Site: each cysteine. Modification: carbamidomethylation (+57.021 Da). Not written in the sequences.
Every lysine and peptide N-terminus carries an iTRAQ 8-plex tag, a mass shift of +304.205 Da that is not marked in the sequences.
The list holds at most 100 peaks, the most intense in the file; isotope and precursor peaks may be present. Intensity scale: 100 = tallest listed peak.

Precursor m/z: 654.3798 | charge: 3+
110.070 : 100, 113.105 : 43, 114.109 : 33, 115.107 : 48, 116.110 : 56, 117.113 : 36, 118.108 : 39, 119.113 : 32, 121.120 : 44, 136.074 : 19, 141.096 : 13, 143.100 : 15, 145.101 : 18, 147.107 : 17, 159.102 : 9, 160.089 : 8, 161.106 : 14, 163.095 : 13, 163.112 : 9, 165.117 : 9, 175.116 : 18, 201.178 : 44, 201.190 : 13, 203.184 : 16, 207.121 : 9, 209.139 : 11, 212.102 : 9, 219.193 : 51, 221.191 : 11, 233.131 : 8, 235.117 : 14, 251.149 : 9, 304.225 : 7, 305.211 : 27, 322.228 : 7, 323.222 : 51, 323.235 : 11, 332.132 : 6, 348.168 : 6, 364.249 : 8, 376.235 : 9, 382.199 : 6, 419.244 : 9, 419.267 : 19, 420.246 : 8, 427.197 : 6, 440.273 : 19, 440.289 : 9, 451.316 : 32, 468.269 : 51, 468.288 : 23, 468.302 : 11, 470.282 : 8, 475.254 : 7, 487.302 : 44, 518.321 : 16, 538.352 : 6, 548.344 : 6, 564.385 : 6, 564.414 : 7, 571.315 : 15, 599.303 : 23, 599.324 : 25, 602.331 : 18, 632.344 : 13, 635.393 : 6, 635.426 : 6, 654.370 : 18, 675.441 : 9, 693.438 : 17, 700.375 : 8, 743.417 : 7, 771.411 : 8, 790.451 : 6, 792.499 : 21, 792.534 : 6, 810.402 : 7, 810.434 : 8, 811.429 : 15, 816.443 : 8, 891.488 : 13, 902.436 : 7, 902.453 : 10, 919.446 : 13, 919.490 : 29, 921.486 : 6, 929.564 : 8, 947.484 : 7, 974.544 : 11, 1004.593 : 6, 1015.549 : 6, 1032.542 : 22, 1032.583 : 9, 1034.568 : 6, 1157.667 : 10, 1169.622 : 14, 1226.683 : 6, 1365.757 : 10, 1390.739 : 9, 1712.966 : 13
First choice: NVNTGELHVEIK
Est. probability: 0.99
Other possibilities: none
Modifications: only the fixed ones
Calculated mass: 1960.1203 Da
Error: -1.4 ppm
Bond coverage: 7 of 11
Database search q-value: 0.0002
Protein: C2 domain-containing protein (Ahy_B04g070795, A0A444ZJA7)
Protein's organism: Arachis hypogaea
Observed mass: 1960.118 Da
Order not shown by the fragments: N1-V2, N3-G5, E10-I11
Marked peaks:
110.070 immonium H
116.110 tag reporter
115.107 tag reporter
121.120 tag reporter
113.105 tag reporter
118.108 tag reporter
117.113 tag reporter
114.109 tag reporter
119.113 tag reporter
451.316 y1
919.490 b6
305.211 cleaved tag
792.499 y4
693.438 y3
518.321 b2
1169.622 b8
891.488 a6
902.453 b6-NH3
675.441 y3-H2O
1032.583 b7
929.564 y5
790.451 b5
1015.549 b7-NH3

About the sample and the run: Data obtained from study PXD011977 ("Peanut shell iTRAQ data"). The sample under study is from Arachis hypogaea. Sample details: run type: fraction series; material: shell; extract: high-pH reversed-phase peptide fraction; itraq channels: mixed treatment conditions. The peptides come from proteins digested with trypsin. Acquisition instrument: TripleTOF 5600.